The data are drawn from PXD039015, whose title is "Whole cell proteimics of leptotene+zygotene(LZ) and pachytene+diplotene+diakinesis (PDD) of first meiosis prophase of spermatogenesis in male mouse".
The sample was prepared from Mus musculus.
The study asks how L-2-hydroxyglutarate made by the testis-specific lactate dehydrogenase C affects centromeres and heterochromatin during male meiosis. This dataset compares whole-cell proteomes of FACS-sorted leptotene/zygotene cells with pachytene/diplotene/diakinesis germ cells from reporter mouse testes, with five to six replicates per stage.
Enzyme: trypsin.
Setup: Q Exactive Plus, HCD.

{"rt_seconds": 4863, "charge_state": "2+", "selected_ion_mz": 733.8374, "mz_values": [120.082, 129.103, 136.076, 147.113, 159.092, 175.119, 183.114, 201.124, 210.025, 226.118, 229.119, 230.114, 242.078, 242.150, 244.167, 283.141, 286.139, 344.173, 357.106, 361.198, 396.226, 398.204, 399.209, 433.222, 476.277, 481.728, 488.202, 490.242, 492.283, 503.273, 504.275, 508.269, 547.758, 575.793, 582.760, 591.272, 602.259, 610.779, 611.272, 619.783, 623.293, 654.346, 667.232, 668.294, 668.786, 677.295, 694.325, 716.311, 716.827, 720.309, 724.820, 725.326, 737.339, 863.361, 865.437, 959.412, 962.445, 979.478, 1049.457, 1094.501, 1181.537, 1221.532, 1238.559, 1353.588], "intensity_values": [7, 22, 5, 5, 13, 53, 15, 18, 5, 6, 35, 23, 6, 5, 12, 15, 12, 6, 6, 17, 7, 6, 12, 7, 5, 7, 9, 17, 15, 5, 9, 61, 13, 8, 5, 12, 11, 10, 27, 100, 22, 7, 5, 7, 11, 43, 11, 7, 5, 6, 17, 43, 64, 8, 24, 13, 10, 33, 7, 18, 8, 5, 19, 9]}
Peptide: LDGSDNKNDFWR
Confidence in the match: firm, 99%
Bond coverage: 11 of 11
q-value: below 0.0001
Observed mass: 1465.660 Da
Peak annotations:
- y(10)++, 619.78
- y(5)+, 737.34
- y(3)+, 508.27
- y(1)+, 175.12
- precursor-NH3++, 725.33
- y(11)++, 677.30
- b(2)+, 229.12
- y(7)+, 979.48
- y(10)-NH3++, 611.27
- y(6)+, 865.44
- y(4)+, 623.29
- y(10)+, 1238.56
- a(2)+, 201.12
- y(8)+, 1094.50
- y(2)+, 361.20
- y(7)++, 490.24
- b(9)+, 959.41
- W immonium, 159.09
- y(8)++, 547.76
- b(3)+, 286.14
- y(9)++, 591.27
- y(11)-NH3++, 668.79
- y(10)-H2O++, 610.78
- y(7)-NH3+, 962.45
- b(5)+, 488.20
- y(11)+, 1353.59
- y(9)+, 1181.54
- y(6)++, 433.22
- y(7)-NH3++, 481.73
- y(11)-H2O++, 668.29
- F immonium, 120.08
- y(2)-NH3+, 344.17
- y(5)-NH3+, 720.31
- y(10)-NH3+, 1221.53
- y(9)-NH3++, 582.76